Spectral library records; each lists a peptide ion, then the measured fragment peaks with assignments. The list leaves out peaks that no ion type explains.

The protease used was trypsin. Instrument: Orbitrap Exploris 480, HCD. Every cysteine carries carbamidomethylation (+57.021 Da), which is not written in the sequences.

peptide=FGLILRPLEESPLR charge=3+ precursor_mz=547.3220
102.055;46 = Imm-E|120.081;999 = Imm-F|143.118;52 = internal GL-CO|171.113;38 = internal GL|175.119;112 = y1|177.102;84 = a2|199.180;89 = internal LI-CO|205.097;194 = b2|227.175;37 = internal LI|228.133;30 = y4-NH3 2+|
284.196;31 = internal GLI|318.181;104 = b3|472.288;51 = y4|540.292;22 = y9-NH3 2+|601.333;30 = y5|605.351;432 = y10 2+|661.892;515 = y11 2+|718.435;274 = y12 2+|730.366;22 = y6|746.945;612 = y13 2+|
940.510;92 = y8
Posterior probability: 0.99

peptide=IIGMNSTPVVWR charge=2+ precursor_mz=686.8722
104.053;77 = Imm-M|169.133;140 = internal PV-CO|175.119;78 = y1|197.128;62 = internal PV|199.180;670 = a2|227.175;198 = b2|284.196;260 = b3|361.198;78 = y2|415.239;48 = b4|545.282;161 = y9 2+|
656.387;445 = y5|757.434;140 = y6|844.466;237 = y7|958.509;408 = y8|1089.551;102 = y9|1129.546;66 = y10-NH3|1146.571;999 = y10
Posterior probability: 0.99

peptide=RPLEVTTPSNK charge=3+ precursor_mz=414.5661
102.055;187 = Imm-E|129.102;999 = y1-H2O|130.086;192 = y1-NH3|147.113;262 = y1|175.121;100 = b3-H2O 2+|223.124;195 = y4 2+|254.162;86 = b2|261.155;121 = y2|299.134;65 = internal PSN|339.701;77 = b6-H2O 2+|
348.188;110 = y3|367.247;155 = b3|390.223;108 = b7-H2O 2+|445.240;674 = y4|496.287;785 = b4|546.287;180 = y5|567.363;109 = a5|595.358;295 = b5|647.334;133 = y6|678.393;225 = b6-H2O|
696.400;103 = b6
Posterior probability: 0.99

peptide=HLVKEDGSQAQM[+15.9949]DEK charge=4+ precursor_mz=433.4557
101.071;999 = Imm-Q|102.055;256 = Imm-E|110.071;920 = Imm-H|129.103;661 = y1-H2O|130.086;283 = y1-NH3|145.061;113 = internal GS|147.113;391 = y1|200.104;151 = internal QA|223.156;395 = a2|245.078;147 = internal ED|
251.151;923 = b2|258.145;608 = y2-H2O|263.070;137 = internal M[+15.9949]D|276.156;740 = y2|295.178;141 = b5-H2O 2+|332.209;218 = b3-H2O|350.219;400 = b3|361.697;207 = b6 2+|391.183;487 = y3|424.718;793 = b8-H2O 2+|
474.224;422 = y4-CH4SO|488.744;267 = b9-H2O 2+|489.242;635 = b9-NH3 2+|497.752;687 = b9 2+|524.264;184 = b10-H2O 2+|524.762;343 = b10-NH3 2+|533.273;488 = b10 2+|538.218;987 = y4|589.347;121 = b5-H2O|649.251;842 = y5-NH3|
666.279;343 = y5|722.390;154 = b6|737.321;127 = y6
Posterior probability: 0.99

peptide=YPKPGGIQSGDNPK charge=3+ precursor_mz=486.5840
101.071;155 = Imm-Q|129.102;492 = y1-H2O|130.086;45 = y1-NH3|136.075;999 = Imm-Y|147.113;110 = y1|226.154;196 = y2-H2O|233.128;46 = a2|244.165;183 = y2|325.187;40 = internal PGGI|358.208;69 = y3|
364.171;125 = y7-H2O 2+|449.226;45 = y9-H2O 2+|526.261;36 = b5-NH3|526.754;75 = y11-NH3 2+|530.256;162 = y5|535.266;178 = y11 2+|542.255;59 = b11-NH3 2+|590.801;42 = y12-NH3 2+|599.311;104 = y12 2+|600.315;195 = b6|
617.288;495 = y6|639.327;83 = y13-NH3 2+|647.840;127 = y13 2+|727.331;65 = y7-H2O|728.320;180 = y7-NH3|745.342;147 = y7|1052.505;63 = y11-NH3|1069.526;161 = y11
Posterior probability: 0.99